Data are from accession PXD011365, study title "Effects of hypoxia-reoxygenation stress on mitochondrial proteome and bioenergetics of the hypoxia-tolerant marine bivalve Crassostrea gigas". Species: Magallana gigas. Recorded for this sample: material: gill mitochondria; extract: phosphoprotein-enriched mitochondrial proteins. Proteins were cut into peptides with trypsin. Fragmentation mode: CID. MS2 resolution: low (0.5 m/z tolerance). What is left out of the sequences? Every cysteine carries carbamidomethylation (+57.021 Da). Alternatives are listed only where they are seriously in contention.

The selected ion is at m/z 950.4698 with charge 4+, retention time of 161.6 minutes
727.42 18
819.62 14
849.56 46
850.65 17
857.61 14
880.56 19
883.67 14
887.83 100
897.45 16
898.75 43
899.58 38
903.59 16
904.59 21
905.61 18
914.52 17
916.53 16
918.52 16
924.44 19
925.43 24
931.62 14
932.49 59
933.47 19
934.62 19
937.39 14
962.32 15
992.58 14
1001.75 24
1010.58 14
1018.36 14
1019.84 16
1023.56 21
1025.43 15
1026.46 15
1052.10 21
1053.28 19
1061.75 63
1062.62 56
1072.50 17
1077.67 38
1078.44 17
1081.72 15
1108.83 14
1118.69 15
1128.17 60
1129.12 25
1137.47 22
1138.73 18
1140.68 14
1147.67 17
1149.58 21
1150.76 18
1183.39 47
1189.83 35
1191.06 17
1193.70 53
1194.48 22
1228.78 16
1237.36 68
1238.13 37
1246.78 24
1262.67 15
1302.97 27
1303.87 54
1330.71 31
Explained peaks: 727.42 (b7) | 849.56 (y15^2) | 897.45 (b9) | 1001.75 (b18^2) | 1026.46 (b10) | 1061.75 (y10) | 1077.67 (y19^2) | 1128.17 (y20^2) | 1193.70 (y21^2) | 1237.36 (y22^2) | 1303.87 (b23-18^2)
Likeliest peptide: MTPINAVGLELWSMTDEIVFDNFLVTDDKGVAEK as its M+1 isotope [0.75]
Observed mass: 3797.850 Da (M+1 peak)